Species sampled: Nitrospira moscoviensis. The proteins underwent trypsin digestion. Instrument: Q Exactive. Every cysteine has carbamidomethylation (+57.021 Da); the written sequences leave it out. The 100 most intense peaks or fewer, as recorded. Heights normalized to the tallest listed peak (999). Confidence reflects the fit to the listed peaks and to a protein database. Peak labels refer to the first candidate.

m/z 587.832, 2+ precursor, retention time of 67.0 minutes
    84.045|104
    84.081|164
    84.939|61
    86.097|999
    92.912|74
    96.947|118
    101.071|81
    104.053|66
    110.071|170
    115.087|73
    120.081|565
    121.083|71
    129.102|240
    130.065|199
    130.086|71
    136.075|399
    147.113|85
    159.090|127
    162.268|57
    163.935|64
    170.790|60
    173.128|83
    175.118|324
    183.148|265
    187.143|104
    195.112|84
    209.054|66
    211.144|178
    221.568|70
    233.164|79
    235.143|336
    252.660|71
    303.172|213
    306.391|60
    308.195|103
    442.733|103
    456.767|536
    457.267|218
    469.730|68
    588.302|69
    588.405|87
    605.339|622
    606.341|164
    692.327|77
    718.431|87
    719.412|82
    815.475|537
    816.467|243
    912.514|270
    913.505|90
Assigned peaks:
86.097 imm. L/I
120.081 imm. F
121.083 imm. F isotope
136.075 imm. Y
175.118 y1
183.148 internal PI-CO
195.112 internal PP
211.144 internal PI
235.143 a2
303.172 y5++
308.195 internal PPI
456.767 y8++
457.267 y8++ isotope
605.339 y5
606.341 y5 isotope
815.475 y7
Leading candidate: VYPPIPFSVR
Reliability: 99%
Modified residues: none | Backbone bonds with an ion: 4 of 9 | Protein: Putative monohem cytochrome c (NITMOv2_3641, A0A0K2GGE8) | Residues: 89-98 | Organism: Nitrospira moscoviensis | Neutral mass: 1173.649 Da | Stretches of unproven order: V1-Y2, P4-I5, P6-V9